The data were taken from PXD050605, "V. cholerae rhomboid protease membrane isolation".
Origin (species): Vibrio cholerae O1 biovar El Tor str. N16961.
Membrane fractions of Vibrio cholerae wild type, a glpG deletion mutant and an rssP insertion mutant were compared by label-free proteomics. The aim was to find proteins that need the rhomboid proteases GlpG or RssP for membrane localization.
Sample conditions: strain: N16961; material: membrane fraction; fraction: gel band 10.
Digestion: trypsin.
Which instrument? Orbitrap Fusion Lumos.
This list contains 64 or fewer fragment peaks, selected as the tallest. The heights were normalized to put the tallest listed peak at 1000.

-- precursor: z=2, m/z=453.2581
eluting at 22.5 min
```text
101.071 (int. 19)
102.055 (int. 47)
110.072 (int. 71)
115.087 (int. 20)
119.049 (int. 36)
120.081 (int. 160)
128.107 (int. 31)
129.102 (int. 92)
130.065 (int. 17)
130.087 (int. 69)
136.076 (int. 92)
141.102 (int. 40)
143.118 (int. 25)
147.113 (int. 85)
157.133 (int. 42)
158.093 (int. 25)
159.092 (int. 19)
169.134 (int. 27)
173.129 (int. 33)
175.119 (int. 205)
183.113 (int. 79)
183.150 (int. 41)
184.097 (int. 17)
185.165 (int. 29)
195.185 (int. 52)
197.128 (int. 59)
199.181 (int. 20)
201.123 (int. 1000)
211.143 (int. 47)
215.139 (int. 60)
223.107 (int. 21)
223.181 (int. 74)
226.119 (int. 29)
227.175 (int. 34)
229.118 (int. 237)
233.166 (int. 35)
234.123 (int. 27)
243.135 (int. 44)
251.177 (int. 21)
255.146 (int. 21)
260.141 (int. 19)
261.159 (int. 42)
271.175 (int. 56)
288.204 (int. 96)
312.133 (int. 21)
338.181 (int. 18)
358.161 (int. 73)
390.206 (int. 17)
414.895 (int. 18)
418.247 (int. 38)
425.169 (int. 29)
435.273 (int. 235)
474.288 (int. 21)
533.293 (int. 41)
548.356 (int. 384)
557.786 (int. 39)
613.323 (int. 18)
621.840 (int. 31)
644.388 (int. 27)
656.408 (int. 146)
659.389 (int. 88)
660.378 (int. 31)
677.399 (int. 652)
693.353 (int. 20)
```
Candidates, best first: {"DLEIFIR": "very high"}
Formula: C42H68N10O12
Calculated monoisotopic mass: 904.5018 Da
Precursor error: -0.2 ppm
Bonds covered: 5 of 6
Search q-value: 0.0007
Organism: Vibrio cholerae
Precursor neutral mass: 904.502 Da
Stretches of unproven order: D1-L2
Fragment assignments:
```text
101.071 (int. 19) <none>
102.055 (int. 47) <immonium E>
110.072 (int. 71) <none>
115.087 (int. 20) <none>
119.049 (int. 36) <none>
120.081 (int. 160) <immonium F>
128.107 (int. 31) <none>
129.102 (int. 92) <none>
130.065 (int. 17) <none>
130.087 (int. 69) <none>
136.076 (int. 92) <none>
141.102 (int. 40) <none>
143.118 (int. 25) <none>
147.113 (int. 85) <none>
157.133 (int. 42) <none>
158.093 (int. 25) <y1-NH3>
159.092 (int. 19) <none>
169.134 (int. 27) <none>
173.129 (int. 33) <none>
175.119 (int. 205) <y1>
183.113 (int. 79) <none>
183.150 (int. 41) <none>
184.097 (int. 17) <none>
185.165 (int. 29) <none>
195.185 (int. 52) <none>
197.128 (int. 59) <none>
199.181 (int. 20) <none>
201.123 (int. 1000) <a2>
211.143 (int. 47) <none>
215.139 (int. 60) <internal-LE-CO>
223.107 (int. 21) <none>
223.181 (int. 74) <none>
226.119 (int. 29) <none>
227.175 (int. 34) <none>
229.118 (int. 237) <b2>
233.166 (int. 35) <internal-IF-CO>
234.123 (int. 27) <none>
243.135 (int. 44) <internal-LE>
251.177 (int. 21) <none>
255.146 (int. 21) <none>
260.141 (int. 19) <none>
261.159 (int. 42) <internal-IF>
271.175 (int. 56) <y2-NH3>
288.204 (int. 96) <y2>
312.133 (int. 21) <none>
338.181 (int. 18) <none>
358.161 (int. 73) <b3>
390.206 (int. 17) <none>
414.895 (int. 18) <none>
418.247 (int. 38) <y3-NH3>
425.169 (int. 29) <none>
435.273 (int. 235) <y3>
474.288 (int. 21) <none>
533.293 (int. 41) <none>
548.356 (int. 384) <y4>
557.786 (int. 39) <none>
613.323 (int. 18) <none>
621.840 (int. 31) <none>
644.388 (int. 27) <none>
656.408 (int. 146) <none>
659.389 (int. 88) <y5-H2O>
660.378 (int. 31) <y5-NH3>
677.399 (int. 652) <y5>
693.353 (int. 20) <none>
```